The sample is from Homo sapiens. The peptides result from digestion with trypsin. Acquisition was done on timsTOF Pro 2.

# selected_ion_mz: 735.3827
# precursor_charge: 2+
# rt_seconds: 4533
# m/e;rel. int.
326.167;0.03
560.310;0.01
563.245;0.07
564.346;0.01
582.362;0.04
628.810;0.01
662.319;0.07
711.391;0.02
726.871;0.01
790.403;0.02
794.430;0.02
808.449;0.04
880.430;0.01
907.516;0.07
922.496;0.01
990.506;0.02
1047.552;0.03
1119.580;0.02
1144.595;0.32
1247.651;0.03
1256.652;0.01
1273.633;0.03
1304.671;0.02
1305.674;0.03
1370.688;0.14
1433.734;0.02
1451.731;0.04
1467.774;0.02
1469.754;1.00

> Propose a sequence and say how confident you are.
1) VPEPGSIKVPDQGF: high

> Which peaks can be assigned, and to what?
563.25,y5
662.32,y6
790.40,y7
990.51,y9
1047.55,y10
1144.60,y11
1273.63,y12
1370.69,y13
326.17,b3
808.45,b8
907.52,b9
1119.58,b11
560.31,b11^2
1247.65,b12
1304.67,b13
628.81,y12-NH3^2
726.87,p-NH3^2
1469.75,p
1305.67,b13 M+1

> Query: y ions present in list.
y5, y6, y7, y9, y10, y11, y12 and y13.

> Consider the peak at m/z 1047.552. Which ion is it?
m/z 1047.552 is assigned as y10, that is, the last 10 residues (GSIKVPDQGF), charge 1+.